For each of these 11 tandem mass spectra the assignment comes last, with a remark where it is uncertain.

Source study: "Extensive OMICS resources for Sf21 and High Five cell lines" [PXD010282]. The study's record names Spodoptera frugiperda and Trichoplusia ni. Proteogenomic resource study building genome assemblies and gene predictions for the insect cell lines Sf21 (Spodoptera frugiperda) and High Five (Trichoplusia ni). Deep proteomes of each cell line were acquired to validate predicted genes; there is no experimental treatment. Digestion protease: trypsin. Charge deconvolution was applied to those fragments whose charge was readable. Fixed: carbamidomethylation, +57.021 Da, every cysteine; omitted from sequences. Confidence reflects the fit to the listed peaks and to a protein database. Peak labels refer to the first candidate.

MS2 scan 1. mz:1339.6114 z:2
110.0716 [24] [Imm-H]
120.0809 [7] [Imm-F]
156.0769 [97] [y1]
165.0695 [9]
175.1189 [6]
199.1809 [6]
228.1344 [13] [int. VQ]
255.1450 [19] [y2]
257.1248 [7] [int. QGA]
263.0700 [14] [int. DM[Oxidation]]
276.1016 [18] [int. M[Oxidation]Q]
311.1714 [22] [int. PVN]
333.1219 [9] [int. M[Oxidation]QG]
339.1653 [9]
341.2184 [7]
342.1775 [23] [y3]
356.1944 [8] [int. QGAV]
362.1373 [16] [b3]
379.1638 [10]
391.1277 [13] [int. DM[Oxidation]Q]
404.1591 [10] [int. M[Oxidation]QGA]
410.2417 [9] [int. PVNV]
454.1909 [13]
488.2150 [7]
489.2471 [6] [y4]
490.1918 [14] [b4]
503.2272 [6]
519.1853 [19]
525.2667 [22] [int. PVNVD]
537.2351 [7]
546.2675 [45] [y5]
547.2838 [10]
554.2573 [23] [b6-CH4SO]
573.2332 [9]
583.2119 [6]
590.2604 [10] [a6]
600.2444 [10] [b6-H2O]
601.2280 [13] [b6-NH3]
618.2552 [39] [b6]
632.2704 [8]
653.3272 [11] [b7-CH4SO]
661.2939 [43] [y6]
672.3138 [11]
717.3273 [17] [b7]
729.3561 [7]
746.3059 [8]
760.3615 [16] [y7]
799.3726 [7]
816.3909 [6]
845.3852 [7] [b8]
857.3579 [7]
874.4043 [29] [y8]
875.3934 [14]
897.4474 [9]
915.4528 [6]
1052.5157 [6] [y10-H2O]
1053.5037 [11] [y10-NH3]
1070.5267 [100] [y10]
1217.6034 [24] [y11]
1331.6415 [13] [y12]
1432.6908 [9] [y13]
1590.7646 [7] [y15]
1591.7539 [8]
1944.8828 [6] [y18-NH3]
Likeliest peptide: VDM[Oxidation]QGAVQDQGTTNFPVNVDGFSVH (prob. 0.99)

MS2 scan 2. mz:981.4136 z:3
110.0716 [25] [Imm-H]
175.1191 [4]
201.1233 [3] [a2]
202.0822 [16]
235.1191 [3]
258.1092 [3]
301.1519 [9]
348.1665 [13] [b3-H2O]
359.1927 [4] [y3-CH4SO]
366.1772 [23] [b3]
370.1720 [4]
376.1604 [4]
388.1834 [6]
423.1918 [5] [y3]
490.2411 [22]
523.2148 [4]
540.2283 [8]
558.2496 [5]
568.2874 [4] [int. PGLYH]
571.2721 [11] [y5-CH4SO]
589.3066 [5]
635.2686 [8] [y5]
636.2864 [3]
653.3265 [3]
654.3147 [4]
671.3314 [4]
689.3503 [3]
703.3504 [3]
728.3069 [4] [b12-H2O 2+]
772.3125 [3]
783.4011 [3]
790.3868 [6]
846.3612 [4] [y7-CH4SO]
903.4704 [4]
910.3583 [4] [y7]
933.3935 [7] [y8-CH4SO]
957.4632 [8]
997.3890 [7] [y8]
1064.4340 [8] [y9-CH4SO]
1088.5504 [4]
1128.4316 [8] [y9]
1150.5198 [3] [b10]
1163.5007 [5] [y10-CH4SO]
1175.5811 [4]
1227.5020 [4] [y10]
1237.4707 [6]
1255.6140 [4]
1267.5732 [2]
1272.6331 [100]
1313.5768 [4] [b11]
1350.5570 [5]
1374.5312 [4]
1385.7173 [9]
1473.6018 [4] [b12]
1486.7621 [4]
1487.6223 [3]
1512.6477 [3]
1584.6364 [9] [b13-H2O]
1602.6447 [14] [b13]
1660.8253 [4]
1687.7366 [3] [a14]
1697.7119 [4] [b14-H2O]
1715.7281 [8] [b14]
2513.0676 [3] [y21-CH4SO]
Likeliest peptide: EVHPGLYHCGYCELVMSGW[Dioxidation]PDM[Oxidation]EK (prob. 0.40)

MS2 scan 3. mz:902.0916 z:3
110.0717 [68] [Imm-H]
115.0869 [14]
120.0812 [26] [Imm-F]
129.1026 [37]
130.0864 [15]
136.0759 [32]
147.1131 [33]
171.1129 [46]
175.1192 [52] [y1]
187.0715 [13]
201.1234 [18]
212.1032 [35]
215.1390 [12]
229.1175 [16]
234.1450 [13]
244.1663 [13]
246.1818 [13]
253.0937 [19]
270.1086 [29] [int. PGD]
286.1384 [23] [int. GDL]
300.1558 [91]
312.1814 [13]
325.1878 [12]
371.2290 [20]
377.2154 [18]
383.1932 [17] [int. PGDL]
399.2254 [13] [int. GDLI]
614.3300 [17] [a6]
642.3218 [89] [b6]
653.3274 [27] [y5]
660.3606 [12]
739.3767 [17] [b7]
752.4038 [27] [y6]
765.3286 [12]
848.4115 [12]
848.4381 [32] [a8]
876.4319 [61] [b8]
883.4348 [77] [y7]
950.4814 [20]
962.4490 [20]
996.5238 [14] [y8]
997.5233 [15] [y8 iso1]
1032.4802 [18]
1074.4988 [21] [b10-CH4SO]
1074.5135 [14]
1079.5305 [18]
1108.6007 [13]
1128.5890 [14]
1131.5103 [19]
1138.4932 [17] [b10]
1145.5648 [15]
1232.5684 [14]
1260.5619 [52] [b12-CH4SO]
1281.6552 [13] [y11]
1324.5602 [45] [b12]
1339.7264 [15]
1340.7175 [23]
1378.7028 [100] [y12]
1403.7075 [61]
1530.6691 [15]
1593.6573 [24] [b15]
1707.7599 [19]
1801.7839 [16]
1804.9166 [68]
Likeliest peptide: LRGEGEPHM[Oxidation]DGEPGDLIMVFTTER via the M+2 peak (prob. 0.99)

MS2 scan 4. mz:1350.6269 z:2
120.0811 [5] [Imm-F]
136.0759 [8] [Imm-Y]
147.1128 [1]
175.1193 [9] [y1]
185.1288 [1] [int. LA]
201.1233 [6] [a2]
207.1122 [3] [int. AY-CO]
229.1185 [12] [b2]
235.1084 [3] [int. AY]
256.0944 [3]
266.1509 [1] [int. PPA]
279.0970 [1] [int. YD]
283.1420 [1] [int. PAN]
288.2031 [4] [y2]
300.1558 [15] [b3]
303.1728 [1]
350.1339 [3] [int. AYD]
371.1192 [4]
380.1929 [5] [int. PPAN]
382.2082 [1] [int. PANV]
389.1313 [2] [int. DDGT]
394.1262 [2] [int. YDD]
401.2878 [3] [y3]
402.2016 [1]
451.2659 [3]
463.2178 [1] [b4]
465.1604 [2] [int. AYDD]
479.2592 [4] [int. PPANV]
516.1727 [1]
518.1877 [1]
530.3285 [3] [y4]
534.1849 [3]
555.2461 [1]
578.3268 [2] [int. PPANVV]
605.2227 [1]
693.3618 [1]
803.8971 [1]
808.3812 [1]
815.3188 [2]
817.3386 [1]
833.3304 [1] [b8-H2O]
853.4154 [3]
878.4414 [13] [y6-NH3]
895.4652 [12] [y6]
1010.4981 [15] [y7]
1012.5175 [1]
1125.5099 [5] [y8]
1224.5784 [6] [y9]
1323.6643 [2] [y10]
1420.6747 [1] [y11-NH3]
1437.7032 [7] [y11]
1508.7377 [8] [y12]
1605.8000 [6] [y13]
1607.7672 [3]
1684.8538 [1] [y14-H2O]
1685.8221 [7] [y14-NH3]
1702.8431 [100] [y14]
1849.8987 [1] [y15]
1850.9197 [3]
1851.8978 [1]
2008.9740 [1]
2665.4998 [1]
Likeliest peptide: DLAYDDGTFPPANVVDDW[Dioxidation]FEILR (prob. 0.90)

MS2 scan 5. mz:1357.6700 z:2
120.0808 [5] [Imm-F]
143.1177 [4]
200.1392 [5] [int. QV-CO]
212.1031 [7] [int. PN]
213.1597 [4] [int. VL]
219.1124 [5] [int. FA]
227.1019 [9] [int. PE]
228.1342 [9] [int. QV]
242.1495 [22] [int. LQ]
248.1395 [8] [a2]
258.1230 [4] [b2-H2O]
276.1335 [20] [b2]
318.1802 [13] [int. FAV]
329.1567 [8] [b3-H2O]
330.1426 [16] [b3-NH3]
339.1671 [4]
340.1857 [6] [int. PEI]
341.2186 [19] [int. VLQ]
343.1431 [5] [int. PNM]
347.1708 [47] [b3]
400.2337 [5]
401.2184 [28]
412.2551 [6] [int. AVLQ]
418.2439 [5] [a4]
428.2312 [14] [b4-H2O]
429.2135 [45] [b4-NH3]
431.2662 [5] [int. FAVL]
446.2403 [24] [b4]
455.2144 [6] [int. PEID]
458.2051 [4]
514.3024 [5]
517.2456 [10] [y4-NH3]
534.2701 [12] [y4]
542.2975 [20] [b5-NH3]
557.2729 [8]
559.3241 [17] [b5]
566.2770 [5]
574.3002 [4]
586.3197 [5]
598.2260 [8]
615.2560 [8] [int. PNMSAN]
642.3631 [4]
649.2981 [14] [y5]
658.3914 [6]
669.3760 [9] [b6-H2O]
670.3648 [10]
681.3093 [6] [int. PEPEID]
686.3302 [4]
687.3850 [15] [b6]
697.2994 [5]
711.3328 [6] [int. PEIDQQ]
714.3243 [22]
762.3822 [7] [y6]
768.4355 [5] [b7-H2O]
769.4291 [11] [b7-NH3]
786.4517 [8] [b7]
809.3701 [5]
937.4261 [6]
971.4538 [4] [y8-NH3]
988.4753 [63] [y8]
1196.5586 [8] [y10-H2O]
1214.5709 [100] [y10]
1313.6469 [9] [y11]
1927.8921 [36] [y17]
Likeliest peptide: QFAVLQVPNMSANVPEPEIDQQMK via the M+1 peak (prob. 0.99)

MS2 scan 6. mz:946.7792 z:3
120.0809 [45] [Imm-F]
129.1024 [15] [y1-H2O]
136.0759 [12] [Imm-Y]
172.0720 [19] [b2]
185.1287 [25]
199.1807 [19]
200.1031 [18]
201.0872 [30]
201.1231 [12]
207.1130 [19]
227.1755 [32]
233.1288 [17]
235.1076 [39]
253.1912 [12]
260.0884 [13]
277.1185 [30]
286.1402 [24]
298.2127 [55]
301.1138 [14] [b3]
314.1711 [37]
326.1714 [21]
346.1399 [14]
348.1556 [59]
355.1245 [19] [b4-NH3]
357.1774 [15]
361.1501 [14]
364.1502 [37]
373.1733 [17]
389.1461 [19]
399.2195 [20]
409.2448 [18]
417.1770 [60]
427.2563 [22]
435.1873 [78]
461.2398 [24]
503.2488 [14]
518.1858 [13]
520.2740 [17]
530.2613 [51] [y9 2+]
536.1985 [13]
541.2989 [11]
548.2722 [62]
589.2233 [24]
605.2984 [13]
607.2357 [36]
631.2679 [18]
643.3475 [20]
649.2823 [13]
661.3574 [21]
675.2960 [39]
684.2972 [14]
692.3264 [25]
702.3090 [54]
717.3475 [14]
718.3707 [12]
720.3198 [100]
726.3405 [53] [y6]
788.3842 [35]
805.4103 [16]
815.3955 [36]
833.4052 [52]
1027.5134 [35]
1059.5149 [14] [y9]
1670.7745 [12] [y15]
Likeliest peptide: GNEAVSLDFSFPDADNVYGIPEHTDK via the M+1 peak (prob. 0.60)

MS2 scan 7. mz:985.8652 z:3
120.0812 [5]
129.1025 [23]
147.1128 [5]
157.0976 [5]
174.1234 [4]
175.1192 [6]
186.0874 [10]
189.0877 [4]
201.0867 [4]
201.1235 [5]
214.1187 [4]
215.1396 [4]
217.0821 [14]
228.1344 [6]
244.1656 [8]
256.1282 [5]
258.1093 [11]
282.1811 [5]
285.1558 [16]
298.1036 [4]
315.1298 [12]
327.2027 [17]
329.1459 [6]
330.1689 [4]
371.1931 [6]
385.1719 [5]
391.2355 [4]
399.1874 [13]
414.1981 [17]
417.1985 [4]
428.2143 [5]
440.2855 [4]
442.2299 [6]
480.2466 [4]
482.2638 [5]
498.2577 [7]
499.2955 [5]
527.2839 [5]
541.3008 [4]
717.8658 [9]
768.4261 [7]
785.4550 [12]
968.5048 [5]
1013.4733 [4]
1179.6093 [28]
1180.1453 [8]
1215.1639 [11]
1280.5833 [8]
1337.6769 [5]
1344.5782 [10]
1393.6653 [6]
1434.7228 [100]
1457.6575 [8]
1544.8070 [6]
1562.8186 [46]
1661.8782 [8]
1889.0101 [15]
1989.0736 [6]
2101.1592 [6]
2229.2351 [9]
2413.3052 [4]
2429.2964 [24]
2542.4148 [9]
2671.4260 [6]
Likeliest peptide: no confident match

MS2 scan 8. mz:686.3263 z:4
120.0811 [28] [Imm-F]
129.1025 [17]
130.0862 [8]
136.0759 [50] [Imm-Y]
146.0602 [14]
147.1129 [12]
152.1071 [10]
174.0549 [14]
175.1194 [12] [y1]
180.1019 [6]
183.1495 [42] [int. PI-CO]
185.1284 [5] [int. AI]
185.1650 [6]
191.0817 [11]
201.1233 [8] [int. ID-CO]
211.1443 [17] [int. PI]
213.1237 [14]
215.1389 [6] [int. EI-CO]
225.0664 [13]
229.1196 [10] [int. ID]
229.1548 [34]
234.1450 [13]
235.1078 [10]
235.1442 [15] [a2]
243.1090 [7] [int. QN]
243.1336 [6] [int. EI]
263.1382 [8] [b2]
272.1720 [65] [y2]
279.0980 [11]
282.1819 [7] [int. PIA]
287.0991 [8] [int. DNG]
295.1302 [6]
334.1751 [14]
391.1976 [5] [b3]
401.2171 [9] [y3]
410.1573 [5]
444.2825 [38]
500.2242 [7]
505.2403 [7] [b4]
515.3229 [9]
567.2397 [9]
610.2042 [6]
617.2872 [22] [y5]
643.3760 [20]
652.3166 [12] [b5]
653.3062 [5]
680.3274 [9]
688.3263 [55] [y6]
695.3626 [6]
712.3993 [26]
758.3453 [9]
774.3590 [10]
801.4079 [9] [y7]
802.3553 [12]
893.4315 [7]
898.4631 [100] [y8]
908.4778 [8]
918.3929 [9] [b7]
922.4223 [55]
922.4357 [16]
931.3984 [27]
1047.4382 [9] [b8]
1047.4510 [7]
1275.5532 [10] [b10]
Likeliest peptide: VYQNFIEEIDAIDNGVPIASEEPR and an aluminium ion in place of three protons (+23.958 Da), position not fixed by the fragments (prob. 0.90)

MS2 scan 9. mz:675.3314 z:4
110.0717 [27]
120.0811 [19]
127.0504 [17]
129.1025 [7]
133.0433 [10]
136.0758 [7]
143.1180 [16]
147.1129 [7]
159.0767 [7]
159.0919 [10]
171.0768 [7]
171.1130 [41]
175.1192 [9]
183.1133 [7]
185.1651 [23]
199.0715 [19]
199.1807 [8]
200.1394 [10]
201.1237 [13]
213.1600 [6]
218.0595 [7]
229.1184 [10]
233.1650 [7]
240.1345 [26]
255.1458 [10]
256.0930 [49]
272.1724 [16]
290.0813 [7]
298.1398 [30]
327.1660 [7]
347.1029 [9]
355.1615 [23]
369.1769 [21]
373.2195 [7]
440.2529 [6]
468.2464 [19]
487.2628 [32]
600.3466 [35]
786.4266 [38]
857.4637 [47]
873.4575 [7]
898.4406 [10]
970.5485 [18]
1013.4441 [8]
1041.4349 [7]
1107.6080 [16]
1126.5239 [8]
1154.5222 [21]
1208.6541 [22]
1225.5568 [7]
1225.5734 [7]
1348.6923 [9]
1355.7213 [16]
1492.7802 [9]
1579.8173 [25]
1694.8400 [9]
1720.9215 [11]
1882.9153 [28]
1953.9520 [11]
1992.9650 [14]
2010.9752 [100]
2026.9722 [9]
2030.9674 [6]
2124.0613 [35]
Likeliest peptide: unknown

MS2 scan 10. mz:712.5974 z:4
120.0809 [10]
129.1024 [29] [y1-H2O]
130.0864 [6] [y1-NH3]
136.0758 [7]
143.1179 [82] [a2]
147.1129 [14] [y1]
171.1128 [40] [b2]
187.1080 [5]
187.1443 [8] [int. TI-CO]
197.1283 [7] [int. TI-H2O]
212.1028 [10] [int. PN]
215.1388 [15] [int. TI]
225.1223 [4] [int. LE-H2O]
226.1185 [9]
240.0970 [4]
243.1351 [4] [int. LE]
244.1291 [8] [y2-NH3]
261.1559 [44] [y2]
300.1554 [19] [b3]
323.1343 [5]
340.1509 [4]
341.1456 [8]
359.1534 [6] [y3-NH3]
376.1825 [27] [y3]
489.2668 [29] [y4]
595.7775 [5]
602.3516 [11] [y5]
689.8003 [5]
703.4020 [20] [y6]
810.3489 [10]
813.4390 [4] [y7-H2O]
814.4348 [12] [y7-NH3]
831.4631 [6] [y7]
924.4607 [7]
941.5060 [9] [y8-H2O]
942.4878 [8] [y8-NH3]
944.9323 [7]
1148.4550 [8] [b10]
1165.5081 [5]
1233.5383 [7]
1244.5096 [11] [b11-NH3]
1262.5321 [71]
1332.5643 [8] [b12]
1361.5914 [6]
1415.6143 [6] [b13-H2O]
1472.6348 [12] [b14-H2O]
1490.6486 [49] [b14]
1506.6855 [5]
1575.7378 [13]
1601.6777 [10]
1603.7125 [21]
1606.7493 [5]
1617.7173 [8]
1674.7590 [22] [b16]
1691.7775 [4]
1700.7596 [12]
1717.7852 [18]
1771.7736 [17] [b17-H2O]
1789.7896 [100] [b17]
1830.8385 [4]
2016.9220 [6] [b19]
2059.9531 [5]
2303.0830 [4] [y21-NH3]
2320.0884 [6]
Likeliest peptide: GLELDPNNEQLATGLADVQQTIIDNK with a calcium ion in place of two protons (+37.947 Da); the site is not settled (prob. 0.90)

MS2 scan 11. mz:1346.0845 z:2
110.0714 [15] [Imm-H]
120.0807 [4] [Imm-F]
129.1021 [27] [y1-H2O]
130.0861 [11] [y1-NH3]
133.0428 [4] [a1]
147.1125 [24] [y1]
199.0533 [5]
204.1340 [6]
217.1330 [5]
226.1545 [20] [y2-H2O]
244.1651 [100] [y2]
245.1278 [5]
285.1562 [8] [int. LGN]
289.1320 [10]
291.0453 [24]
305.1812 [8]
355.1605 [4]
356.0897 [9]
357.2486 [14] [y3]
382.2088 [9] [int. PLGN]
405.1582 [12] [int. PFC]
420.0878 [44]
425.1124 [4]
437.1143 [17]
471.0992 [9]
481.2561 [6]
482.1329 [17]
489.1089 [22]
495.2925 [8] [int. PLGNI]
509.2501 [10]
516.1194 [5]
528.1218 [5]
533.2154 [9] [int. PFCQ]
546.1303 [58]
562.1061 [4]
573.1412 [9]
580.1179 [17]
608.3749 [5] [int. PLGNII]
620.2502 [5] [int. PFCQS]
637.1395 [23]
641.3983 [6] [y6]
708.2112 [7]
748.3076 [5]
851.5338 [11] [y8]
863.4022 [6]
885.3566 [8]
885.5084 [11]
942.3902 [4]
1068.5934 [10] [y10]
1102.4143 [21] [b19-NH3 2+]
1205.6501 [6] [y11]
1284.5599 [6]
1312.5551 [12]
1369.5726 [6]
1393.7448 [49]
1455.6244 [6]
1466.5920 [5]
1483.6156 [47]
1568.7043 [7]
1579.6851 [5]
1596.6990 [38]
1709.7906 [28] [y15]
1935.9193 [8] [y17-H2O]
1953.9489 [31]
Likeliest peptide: CMECGVPFCQSQ[Deamidated]HGCPLGNIIPK via the M+1 peak (prob. 0.45) / CMECGVPFCQ[Deamidated]SQHGCPLGNIIPK via the M+1 peak (prob. 0.40)